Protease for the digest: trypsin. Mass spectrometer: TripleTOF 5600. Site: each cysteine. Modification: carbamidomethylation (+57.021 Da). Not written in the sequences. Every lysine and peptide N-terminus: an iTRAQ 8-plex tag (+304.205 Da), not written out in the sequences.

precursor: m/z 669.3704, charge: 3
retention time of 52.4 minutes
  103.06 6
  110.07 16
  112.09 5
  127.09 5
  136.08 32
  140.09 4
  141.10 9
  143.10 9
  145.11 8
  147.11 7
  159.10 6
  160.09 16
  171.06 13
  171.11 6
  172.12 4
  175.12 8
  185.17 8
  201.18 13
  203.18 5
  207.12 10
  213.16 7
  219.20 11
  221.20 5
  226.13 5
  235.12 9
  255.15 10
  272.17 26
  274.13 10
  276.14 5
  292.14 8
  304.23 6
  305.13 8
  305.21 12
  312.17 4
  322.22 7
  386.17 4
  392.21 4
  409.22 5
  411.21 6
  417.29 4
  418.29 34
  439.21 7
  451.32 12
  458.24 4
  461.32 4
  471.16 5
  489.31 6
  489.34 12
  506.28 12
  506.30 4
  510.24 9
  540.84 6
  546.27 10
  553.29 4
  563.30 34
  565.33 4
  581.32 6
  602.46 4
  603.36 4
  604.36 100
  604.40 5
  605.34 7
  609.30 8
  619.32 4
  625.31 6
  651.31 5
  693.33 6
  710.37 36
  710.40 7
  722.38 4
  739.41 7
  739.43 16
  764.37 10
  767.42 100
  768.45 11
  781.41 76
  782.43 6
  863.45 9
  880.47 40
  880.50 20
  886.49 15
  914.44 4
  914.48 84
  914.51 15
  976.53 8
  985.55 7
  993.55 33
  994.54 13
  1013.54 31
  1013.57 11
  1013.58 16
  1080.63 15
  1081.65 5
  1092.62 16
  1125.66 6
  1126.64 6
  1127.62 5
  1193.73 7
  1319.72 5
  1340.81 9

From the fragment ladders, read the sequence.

The precursor m/z of 669.3704 at charge 3+ translates to a neutral mass of 2005.089 Da.

y ladder, read from the C-terminal end, beginning with water plus a proton (19.018):
y1 175.12: +156.10 = R
y2 272.17: +97.05 = P
y3 409.22: +137.05 = H
y4 506.28: +97.06 = P
y5 563.30: +57.02 = G
y6 710.37: +147.07 = F
y7 781.41: +71.04 = A
y8 880.47: +99.06 = V
y9 993.55: +113.08 = L/I
y10 1092.62: +99.07 = V
Step from the last y ion to MH+: 913.48 = an unread stretch

Beginning at a proton (1.007), read the b ions from the N-terminus:
b1 418.29: +417.28 = L/I with the terminal +304.21
b2 489.34: +71.05 = A
b3 604.36: +115.02 = D
b4 767.42: +163.06 = Y
b5 914.48: +147.06 = F
b6 1013.54: +99.06 = V
b7 1126.64: +113.10 = L/I

The peptide LADYFVLVAFGPHPR is the match, with a theoretical mass of 2005.109 Da. The ladders do not distinguish L from I.

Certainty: 0.99
Peak annotations: 110.07 imm(H); 136.08 imm(Y); 175.12 y1; 207.12 internal PH-CO; 235.12 internal PH; 255.15 y2-NH3; 272.17 y2; 292.14 internal GPH; 305.21 whole tag; 409.22 y3; 418.29 b1; 439.21 internal FGPH; 489.34 b2; 506.28 y4; 546.27 y5-NH3; 563.30 y5; 604.36 b3; 693.33 y6-NH3; 710.37 y6; 764.37 y7-NH3; 767.42 b4; 781.41 y7; 863.45 y8-NH3; 880.47 y8; 886.49 a5; 914.48 b5; 976.53 y9-NH3; 993.55 y9; 1013.54 b6; 1092.62 y10; 1126.64 b7